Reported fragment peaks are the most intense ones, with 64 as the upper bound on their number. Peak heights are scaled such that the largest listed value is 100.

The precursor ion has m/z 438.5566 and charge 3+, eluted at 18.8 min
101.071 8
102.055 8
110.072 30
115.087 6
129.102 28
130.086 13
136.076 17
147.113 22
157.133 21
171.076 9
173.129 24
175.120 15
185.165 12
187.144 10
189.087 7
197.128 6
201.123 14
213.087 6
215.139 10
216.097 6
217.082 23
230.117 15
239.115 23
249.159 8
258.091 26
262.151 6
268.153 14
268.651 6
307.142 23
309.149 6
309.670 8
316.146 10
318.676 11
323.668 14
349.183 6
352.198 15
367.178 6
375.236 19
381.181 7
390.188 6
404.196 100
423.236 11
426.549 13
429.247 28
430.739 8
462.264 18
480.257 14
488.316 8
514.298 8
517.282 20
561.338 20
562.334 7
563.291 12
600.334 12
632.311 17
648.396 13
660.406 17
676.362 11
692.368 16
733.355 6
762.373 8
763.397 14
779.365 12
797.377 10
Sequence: HTIAGTTDLPC(cam)K - 99%
PTMs: carbamidomethylation on C11
Mass error: +2.6 ppm
Explained intensity: 40%
Bonds covered: 10 of 11
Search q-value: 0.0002
Order not fixed by the main ion series: H1-T2
Marked peaks:
147.113 y1+
307.142 y2+
404.196 y3+
517.282 y4+
632.311 y5+
733.355 y6+
367.178 y6++
239.115 b2+
352.198 b3+
423.236 b4+
480.257 b5+
797.377 b8+
129.102 y1-H2O+
130.086 y1-NH3+
563.291 b6-H2O+
779.365 b8-H2O+
390.188 b8-H2O++
110.072 immonium H

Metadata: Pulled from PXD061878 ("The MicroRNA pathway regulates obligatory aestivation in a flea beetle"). Sample species: Psylliodes chrysocephalus. Recorded for this sample: material: whole body, adult females (pool of 4). Enzyme: trypsin. Run on Q Exactive, fragmented with HCD.